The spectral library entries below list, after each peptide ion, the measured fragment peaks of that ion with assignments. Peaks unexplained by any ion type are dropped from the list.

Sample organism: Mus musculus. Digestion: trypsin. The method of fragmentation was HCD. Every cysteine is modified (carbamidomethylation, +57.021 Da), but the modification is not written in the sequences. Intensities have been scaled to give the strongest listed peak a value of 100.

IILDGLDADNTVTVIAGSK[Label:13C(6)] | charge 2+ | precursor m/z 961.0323
135.122 10 y1-18
153.133 7 y1
199.180 100 a2
201.123 10 int(TV)
227.175 83 b2
229.118 14 int(LD)
286.139 44 int(LDG)
297.186 22 y3
340.259 7 b3
342.201 8 int(ILD)
368.222 41 y4
399.223 34 int(ILDG)
401.166 8 int(DGLD)
481.307 37 y5
484.311 9 a5
512.307 13 b5
580.376 15 y6
681.423 32 y7
780.491 10 y8
881.538 11 y9
995.582 15 y10
1110.608 21 y11
1181.645 20 y12
1296.671 34 y13
1466.774 9 y15
1581.803 8 y16
Match confidence: 0.99

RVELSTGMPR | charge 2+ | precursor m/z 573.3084
102.055 14 E immonium
104.053 21 M immonium
175.119 40 y1
255.145 54 y2-17
385.219 14 b3
564.795 100 precursor-17^2+
743.403 15 b7
761.395 17 y7
846.450 23 a8
874.445 34 b8
989.508 21 y9
Match confidence: 0.99

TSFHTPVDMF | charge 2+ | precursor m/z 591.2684
104.053 58 M immonium
110.071 24 H immonium
120.081 100 F immonium
161.092 8 a2
166.086 77 y1
169.133 9 int(PV-28)
171.076 11 b2-18
189.086 6 b2
197.128 6 int(PV)
219.079 24 int(DM-28)
239.114 10 int(HT)
247.074 8 int(DM)
285.134 7 int(FH)
297.126 13 y2
312.154 8 int(PVD)
386.181 6 int(FHT)
413.201 7 int(TPVD)
445.218 10 a4
473.214 24 b4
546.265 7 a5
556.250 16 b5-18
574.261 55 b5
867.398 18 b8-18
885.408 29 b8
Match confidence: 0.99

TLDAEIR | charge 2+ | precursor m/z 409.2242
175.119 21 y1
187.144 100 a2
201.123 11 int(LD-28)
215.139 10 b2
229.118 5 int(LD)
288.202 22 y2
316.113 6 int(DAE)
488.282 19 y4
603.309 64 y5
Match confidence: 0.90

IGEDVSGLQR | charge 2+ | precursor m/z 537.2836
101.071 7 Q immonium
102.055 20 E immonium
143.118 15 a2
171.113 42 b2
175.119 26 y1
187.071 11 int(GE)
187.108 8 int(VS)
245.077 13 int(ED)
286.152 7 y2-17
300.155 9 b3
302.098 19 int(GED)
303.177 8 y2
401.167 6 int(GEDV)
415.182 15 b4
473.283 32 y4
560.315 100 y5
659.384 41 y6
774.410 47 y7
903.453 22 y8
942.460 7 y9-18
960.474 97 y9
Match confidence: 0.99